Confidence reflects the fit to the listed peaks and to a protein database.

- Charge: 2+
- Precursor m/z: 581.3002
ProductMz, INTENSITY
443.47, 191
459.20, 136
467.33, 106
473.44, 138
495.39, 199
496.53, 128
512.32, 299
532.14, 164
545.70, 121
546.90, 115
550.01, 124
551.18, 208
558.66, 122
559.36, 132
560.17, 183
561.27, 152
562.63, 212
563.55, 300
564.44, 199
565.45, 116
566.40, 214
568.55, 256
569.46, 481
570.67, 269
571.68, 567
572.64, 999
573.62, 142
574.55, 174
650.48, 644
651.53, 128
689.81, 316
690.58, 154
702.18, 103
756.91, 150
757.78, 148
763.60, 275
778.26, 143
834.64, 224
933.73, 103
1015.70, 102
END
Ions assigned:
- b6-NH3, 495.39
- b6, 512.32
- b7, 569.46
- prec-H2O++, 572.64
- y6, 650.48
- y6 M+1, 651.53
- y7, 763.60
- y8, 834.64
- b11, 1015.70
Best hit: ANAAALGDALM[Oxidation]K (confidence 99%)
Modified residues: oxidation on M11; Mass error: -0.1 ppm; Matched intensity: 38%; Bonds covered: 5 of 11; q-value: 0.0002; Observed mass: 1160.586 Da

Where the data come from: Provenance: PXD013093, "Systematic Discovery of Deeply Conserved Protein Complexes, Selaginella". Source species: Selaginella moellendorffii. Sample conditions: run type: fraction series; material: green tissue; extract: native protein extract, size exclusion chromatography; fraction: SEC fraction 05. Protein digestion was performed with trypsin. Spectrometer: Orbitrap Fusion Lumos. The fragment scans are low resolution (about ±0.5 m/z).